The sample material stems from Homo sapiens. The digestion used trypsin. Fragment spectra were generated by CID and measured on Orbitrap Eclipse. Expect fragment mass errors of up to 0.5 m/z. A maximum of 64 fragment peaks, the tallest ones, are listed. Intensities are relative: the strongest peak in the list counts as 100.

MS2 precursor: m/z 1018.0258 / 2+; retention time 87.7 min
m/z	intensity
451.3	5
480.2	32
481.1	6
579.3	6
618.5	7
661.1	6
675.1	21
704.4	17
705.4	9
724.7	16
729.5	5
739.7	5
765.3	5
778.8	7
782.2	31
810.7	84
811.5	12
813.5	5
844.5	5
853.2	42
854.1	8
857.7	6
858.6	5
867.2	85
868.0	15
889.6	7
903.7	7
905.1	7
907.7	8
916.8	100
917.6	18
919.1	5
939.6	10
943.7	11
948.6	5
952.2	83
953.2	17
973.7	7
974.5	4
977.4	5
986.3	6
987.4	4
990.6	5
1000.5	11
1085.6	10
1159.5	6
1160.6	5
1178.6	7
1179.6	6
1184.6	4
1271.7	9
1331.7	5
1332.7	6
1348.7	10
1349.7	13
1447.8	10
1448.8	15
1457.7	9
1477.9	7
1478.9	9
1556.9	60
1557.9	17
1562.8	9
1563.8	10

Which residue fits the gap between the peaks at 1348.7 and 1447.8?
The spacing comes out at 99.1. That corresponds to valine (V), residue mass 99.1.

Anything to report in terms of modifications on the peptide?
Yes. To report: a TMTpro tag on the N-terminus.

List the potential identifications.
- [TMTpro]-HFDPFTEGIVDGIVAN (confidence 99%)

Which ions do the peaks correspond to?
y10 at 986.3; y13 +PFT at 1331.7; b3 +[TMTpro]-HFD at 704.4; b5 +PF at 948.6; b7 +TE at 1178.6; b9 +GI at 1348.7; b9++ at 675.1; b10 +V at 1447.8; b11 +D at 1562.8; b11++ at 782.2; b12++ +G at 810.7; b13++ +I at 867.2; b14++ +V at 916.8; b15++ +A at 952.2; b3 M+1 at 705.4; y10 M+1 at 987.4; b7 M+1 at 1179.6; y13 M+1 at 1332.7; b11 M+1 at 1563.8

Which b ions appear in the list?
b3, b5, b7, b9, b10, b11, b12, b13, b14 and b15.

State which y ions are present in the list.
y10 and y13.

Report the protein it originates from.
1-phosphatidylinositol 4,5-bisphosphate phosphodiesterase beta-1 (PLCB1, Q9NQ66), residues 661 to 676.

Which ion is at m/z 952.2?
The ion b15++ accounts for m/z 952.2: the first 15 residues (HFDPFTEGIVDGIVA), charge 2+.